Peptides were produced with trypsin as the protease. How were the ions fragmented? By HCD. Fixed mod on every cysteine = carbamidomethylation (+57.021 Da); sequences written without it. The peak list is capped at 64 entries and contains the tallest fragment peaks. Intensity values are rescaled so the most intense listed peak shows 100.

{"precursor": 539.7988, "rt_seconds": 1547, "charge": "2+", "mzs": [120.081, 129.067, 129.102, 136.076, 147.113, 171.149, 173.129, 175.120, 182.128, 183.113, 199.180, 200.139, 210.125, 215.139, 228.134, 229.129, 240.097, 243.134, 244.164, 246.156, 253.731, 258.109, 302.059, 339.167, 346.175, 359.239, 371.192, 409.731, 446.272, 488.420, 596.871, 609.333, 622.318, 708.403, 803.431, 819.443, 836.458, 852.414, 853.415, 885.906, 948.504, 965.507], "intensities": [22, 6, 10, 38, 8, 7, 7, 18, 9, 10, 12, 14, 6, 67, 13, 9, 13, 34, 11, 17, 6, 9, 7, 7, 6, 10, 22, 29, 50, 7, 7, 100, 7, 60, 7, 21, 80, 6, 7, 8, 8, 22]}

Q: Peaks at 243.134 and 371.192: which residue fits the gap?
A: The interval measures 128.058 and matches glutamine (Q), residue mass 128.059.

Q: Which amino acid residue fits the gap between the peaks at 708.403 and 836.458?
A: The two peaks differ by 128.055; this matches glutamine (Q), residue mass 128.059.

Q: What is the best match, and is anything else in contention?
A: {"LEQVYSIAR": "99%"}

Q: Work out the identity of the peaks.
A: 136.076 imm(Y), 175.120 y1, 200.139 internal-QV-CO, 215.139 a2, 228.134 internal-QV, 229.129 y2-NH3, 240.097 internal-EQ-H2O, 243.134 b2, 246.156 y2, 258.109 internal-EQ, 359.239 y3, 371.192 b3, 409.731 y7-H2O++, 446.272 y4, 609.333 y5, 708.403 y6, 819.443 y7-NH3, 836.458 y7, 965.507 y8

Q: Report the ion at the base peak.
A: It is y5 at m/z 609.333: the last 5 residues (YSIAR), charge 1+.